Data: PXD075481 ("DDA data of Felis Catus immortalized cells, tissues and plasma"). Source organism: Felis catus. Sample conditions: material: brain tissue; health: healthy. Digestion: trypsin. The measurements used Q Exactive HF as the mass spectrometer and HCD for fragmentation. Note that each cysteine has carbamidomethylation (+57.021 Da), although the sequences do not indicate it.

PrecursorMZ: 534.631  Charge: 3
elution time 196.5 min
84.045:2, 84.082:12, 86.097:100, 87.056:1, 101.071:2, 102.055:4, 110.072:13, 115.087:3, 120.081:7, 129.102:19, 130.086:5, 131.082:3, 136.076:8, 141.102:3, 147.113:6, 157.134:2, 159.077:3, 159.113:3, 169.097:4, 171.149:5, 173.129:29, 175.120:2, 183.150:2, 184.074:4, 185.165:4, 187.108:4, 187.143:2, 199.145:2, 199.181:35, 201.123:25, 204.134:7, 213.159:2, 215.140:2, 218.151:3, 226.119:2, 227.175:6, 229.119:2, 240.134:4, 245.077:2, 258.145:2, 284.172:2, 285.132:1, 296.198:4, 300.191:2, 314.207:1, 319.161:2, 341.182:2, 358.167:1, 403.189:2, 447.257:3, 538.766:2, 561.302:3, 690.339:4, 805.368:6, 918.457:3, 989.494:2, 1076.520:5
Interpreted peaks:
| m/z | ion |
|---|---|
| 147.113 | y1 |
| 204.134 | y2 |
| 319.161 | y3 |
| 447.257 | y4 |
| 561.302 | y5 |
| 690.339 | y6 |
| 805.368 | y7 |
| 403.189 | y7^2+ |
| 918.457 | y8 |
| 989.494 | y9 |
| 1076.520 | y10 |
| 538.766 | y10^2+ |
| 227.175 | b2 |
| 314.207 | b3 |
| 129.102 | y1-18 |
| 130.086 | y1-17 |
| 187.108 | y2-17 |
| 296.198 | b3-18 |
| 199.181 | a2 |
| 131.082 | int(SA-28) |
| 159.077 | int(SA) |
| 173.129 | int(IS-28) |
| 185.165 | int(LV-28) |
| 201.123 | int(IS) |
| 213.159 | int(LV) |
| 229.119 | int(LD) |
| 240.134 | int(VSA-18) |
| 245.077 | int(DE) |
| 258.145 | int(VSA) |
| 300.191 | int(SLV) |
| 84.045 | immonium E-18 |
| 84.082 | immonium K-17 |
| 86.097 | immonium L/I |
| 87.056 | immonium N |
| 102.055 | immonium E |
Putative IDs:
1. LISLVSALDENKDGK (almost certain, 99%)
Elemental formula: C69H120N18O25
Calculated monoisotopic mass: 1600.8672 Da
Share of listed intensity explained: 81%
Protein match: Mitochondrial proton/calcium exchanger protein (LETM1, A0ABI7YK53)
Species: Felis catus